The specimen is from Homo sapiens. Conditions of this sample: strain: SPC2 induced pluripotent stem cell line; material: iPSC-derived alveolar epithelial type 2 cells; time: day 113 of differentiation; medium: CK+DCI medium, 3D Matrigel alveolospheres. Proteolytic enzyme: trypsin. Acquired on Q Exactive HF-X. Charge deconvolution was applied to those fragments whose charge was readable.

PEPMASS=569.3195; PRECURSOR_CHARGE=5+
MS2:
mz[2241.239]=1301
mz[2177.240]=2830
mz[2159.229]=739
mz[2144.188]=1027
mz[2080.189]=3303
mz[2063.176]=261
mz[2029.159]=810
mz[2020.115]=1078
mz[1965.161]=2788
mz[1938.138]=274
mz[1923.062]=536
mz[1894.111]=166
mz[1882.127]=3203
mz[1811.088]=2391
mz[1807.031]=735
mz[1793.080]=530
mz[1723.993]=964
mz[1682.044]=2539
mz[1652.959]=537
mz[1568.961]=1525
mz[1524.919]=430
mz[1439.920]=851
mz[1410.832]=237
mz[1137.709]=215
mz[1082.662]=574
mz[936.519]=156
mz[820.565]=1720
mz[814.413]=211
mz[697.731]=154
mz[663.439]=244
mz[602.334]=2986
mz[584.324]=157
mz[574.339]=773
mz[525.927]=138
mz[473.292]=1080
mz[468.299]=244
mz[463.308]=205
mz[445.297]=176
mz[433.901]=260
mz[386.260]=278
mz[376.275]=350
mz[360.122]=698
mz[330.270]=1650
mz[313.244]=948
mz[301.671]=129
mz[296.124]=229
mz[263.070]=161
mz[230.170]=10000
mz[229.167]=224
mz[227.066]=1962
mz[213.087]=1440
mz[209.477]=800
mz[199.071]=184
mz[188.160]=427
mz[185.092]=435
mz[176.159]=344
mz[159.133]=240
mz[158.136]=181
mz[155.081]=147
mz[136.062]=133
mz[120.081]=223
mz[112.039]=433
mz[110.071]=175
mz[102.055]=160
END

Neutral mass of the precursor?
2841.561 Da, found by subtracting 1.00728 from the m/z and multiplying the difference by 5.

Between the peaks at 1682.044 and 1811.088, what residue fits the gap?
The peaks are 129.044 apart, matching glutamate (E) with residue mass 129.043.

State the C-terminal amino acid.
Lysine, K.

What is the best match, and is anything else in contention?
[Acetyl]-SDK[TMT6plex]PDM[Oxidation]AEIEK[TMT6plex]FDK[TMT6plex]SK[TMT6plex]
Certainty: high
Also possible: none

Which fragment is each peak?
y(1) 376.275, y(2) 463.308, y(3) 820.565, y(4)++ 468.299, y(5) 1082.662, y(6) 1439.920, y(7) 1568.961, y(8) 1682.044, y(9) 1811.088, y(10) 1882.127, y(11) 2029.159, y(12) 2144.188, y(13) 2241.239, b(3) 602.334, b(3)++ 301.671, b(5) 814.413, y(2)-H2O 445.297, y(9)-H2O 1793.080, y(11)-CH4SO 1965.161, y(12)-CH4SO 2080.189, y(13)-CH4SO 2177.240, b(2)-H2O 227.066, b(3)-H2O 584.324, a(1) 102.055, a(3) 574.339, int. PDM[Oxidation] 360.122, immonium F 120.081, intact tag 230.170

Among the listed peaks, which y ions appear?
y1, y2, y3, y4, y5, y6, y7, y8, y9, y10, y11, y12 and y13.